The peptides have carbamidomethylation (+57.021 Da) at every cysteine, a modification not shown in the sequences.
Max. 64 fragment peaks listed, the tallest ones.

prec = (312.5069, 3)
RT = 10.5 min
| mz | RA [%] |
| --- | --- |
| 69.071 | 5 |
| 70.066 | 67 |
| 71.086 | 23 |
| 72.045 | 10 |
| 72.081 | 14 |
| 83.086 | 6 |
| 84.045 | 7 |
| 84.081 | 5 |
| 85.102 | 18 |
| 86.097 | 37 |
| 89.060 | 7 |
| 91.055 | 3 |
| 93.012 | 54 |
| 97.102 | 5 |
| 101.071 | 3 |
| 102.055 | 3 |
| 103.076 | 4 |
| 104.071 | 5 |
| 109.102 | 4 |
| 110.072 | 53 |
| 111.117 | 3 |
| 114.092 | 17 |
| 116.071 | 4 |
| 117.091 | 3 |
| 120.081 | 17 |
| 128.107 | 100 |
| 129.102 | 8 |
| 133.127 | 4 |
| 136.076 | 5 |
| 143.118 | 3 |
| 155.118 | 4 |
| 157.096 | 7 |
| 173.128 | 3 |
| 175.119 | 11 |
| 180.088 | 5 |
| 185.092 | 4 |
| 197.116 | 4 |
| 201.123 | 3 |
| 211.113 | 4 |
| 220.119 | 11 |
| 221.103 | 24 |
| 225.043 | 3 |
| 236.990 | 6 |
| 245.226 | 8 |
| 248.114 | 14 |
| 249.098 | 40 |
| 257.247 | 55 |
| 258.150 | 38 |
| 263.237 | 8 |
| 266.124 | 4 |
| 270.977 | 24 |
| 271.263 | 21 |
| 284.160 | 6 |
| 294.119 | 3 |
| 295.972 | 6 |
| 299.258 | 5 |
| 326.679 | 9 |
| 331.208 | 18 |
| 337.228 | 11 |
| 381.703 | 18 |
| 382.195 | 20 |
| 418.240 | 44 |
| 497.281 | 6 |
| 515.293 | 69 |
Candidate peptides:
1) [Acetyl]-LQHPSGVR | 0.95
Molecular formula: C40H66N14O12 | Calculated mass: 934.4985 Da | Backbone bonds with an ion: 5 of 7 | Observed mass: 934.499 Da | Order not fixed by the main ion series: L1-Q2, G6-V7
Ion assignments: 128.11: a_1+ | 515.29: y_5+ | 70.07: imm. P | 110.07: imm. H | 418.24: y_4+ | 258.15: y_5++ | 86.10: imm. L/I | 382.20: y_7-NH3++ | 331.21: y_3+ | 381.70: y_7-H2O++ | 72.08: imm. V | 175.12: y_1+ | 326.68: y_6++ | 129.10: GV-CO internal | 157.10: GV internal | 84.05: imm. Q-NH3 | 497.28: y_5-H2O+ | 284.16: b_2+ | 266.12: QH internal | 211.11: b_3++ | 185.09: PS internal | 101.07: imm. Q

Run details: Organism: Homo sapiens. Experimental condition: strain: A549; material: cells; treatment: TNF-alpha; extract: FLAG-TNF receptor complex pull-down, in-gel digestion; method: SILAC labelling; fraction: 2. The peptides result from digestion with trypsin. Precursors were fragmented using HCD.